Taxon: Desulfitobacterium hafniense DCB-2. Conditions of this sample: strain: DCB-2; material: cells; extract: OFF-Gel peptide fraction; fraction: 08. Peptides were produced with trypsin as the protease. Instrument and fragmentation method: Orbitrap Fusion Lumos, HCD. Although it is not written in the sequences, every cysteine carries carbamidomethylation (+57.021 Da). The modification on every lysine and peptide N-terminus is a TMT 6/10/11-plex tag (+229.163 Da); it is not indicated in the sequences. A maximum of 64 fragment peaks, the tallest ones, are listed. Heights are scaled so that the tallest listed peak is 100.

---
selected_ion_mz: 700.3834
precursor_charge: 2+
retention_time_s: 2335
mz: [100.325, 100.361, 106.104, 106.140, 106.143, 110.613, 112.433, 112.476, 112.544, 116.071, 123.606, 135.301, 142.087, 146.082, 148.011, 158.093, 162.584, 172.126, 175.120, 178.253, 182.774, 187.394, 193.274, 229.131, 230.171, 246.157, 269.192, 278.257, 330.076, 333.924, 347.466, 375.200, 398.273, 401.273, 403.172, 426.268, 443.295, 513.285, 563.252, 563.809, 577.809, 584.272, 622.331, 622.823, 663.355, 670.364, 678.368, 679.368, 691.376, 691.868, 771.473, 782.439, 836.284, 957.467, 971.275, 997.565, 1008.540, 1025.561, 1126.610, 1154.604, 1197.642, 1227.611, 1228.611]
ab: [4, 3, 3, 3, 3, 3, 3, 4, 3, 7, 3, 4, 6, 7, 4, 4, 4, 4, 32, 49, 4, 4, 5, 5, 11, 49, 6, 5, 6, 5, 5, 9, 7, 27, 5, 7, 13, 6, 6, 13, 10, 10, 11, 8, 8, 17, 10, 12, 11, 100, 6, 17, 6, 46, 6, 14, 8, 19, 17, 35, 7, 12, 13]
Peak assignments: 175.120 y1 | 246.157 y2 | 375.200 y3 | 957.467 y9 | 443.295 b2 | 1025.561 b8 | 513.285 b8++ | 1154.604 b9 | 577.809 b9++ | 158.093 y1-NH3 | 229.131 y2-NH3 | 584.272 y5-NH3 | 426.268 b2-NH3 | 782.439 b6-NH3 | 1008.540 b8-NH3 | 997.565 a8 | 1126.610 a9 | 691.376 parent-H2O++ | 691.868 parent-NH3++ | 230.171 whole tag
Sequence: GRPASTPEEAR
Match probability: 0.90
Other candidates: -
Mods: only the fixed ones
Elemental formula: C55[13C]4H99N18[15N]O20
Explained intensity: 56%
Bond coverage: 4 of 10
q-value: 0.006
Protein match: Succinate--CoA ligase (ADP-forming) (Dhaf_3089, B8G051)
Species: Desulfitobacterium hafniense
Neutral mass: 1398.752 Da
Order not fixed by the main ion series: G1-R2, P3-E8